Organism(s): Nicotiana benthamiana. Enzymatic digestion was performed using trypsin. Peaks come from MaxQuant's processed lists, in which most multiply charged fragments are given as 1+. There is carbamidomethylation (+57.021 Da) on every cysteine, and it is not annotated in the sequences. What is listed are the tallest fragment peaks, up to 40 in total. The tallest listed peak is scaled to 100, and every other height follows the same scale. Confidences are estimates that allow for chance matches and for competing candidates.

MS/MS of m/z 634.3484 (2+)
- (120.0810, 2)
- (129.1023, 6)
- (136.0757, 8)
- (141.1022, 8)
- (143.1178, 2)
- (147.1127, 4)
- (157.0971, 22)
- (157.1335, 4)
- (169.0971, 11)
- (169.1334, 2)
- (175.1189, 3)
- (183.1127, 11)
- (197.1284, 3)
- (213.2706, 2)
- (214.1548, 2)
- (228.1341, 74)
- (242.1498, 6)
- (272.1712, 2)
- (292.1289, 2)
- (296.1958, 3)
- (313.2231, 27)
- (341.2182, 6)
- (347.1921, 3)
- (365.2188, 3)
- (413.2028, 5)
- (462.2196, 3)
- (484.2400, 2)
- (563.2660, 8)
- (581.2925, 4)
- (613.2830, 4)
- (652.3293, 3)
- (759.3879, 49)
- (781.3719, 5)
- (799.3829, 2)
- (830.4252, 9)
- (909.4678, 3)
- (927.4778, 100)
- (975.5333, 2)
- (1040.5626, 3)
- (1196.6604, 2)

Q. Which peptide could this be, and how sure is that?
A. VGALPAPVTDAEK
Certainty: 99%

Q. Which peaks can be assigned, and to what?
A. 927.4778 -> y(9), 228.1341 -> b(3), 759.3879 -> y(7), 313.2231 -> a(4), 157.0971 -> b(2), 169.0971 -> internal-PA, 830.4252 -> y(8), 141.1022 -> internal-PA-CO, 563.2660 -> y(5), 129.1023 -> a(2), 341.2182 -> b(4), 242.1498 -> internal-GAL, 413.2028 -> internal-PVTD, 581.2925 -> internal-PAPVTD, 613.2830 -> internal-PVTDAE, 147.1127 -> y(1), 1040.5626 -> y(10), 909.4678 -> y(9)-H2O, 197.1284 -> internal-PV, 462.2196 -> y(4), 347.1921 -> y(3), 365.2188 -> internal-PAPV, 484.2400 -> internal-PVTDA, 169.1334 -> internal-PV-CO

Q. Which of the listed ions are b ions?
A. b2, b3 and b4.

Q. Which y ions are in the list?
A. y1, y3, y4, y5, y7, y8, y9 and y10.

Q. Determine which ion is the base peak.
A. Identity of m/z 927.4778: y(9) - the last 9 residues (PAPVTDAEK), charge 1+.

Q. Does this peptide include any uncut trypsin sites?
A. Missed cleavages: none.